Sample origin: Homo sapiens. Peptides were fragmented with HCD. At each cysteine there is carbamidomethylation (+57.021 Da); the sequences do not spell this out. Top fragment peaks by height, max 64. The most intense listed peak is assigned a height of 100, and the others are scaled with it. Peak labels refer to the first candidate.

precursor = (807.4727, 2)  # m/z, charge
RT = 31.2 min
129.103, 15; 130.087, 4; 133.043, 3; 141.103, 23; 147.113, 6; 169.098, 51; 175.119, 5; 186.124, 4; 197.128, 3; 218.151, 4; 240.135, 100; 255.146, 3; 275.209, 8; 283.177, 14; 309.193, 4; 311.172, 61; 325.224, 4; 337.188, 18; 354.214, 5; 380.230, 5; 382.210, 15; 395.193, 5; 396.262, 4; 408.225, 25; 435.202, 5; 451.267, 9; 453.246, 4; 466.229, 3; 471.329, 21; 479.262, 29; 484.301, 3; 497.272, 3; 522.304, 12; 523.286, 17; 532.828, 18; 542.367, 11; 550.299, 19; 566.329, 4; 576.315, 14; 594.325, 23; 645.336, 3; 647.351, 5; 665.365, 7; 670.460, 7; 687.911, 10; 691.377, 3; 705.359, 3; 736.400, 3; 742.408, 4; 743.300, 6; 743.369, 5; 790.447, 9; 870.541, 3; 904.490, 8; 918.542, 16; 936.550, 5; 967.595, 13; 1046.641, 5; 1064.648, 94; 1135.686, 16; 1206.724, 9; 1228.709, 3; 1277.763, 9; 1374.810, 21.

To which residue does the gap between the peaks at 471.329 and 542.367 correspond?
Observed 71.038, residue mass 71.037, matched to alanine (A).

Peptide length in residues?
Residue count: 17.

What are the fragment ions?
147.113 → y(1)
275.209 → y(2)
471.329 → y(4)
542.367 → y(5)
670.460 → y(6)
870.541 → y(8)
967.595 → y(9)
484.301 → y(9)(2+)
1064.648 → y(10)
532.828 → y(10)(2+)
1135.686 → y(11)
1206.724 → y(12)
1277.763 → y(13)
1374.810 → y(14)
687.911 → y(14)(2+)
169.098 → b(2)
240.135 → b(3)
337.188 → b(4)
408.225 → b(5)
479.262 → b(6)
550.299 → b(7)
647.351 → b(8)
129.103 → y(1)-18
130.087 → y(1)-17
1046.641 → y(10)-18
141.103 → a(2)
309.193 → a(4)
380.230 → a(5)
451.267 → a(6)
522.304 → a(7)
197.128 → internal PV
311.172 → internal AAPA
325.224 → internal PVK
395.193 → internal PPAE
396.262 → internal KAPV
497.272 → internal PAEKA
523.286 → internal PPAEK
594.325 → internal PPAEKA

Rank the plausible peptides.
PAAPAAAPPAEKAPVKK [0.99]

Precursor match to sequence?
Calculated m/z: 807.4723; error: +0.5 ppm.

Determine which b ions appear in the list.
b2, b3, b4, b5, b6, b7 and b8.

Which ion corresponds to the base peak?
Peak m/z 240.135 -> b(3): the first 3 residues (PAA), charge 1+.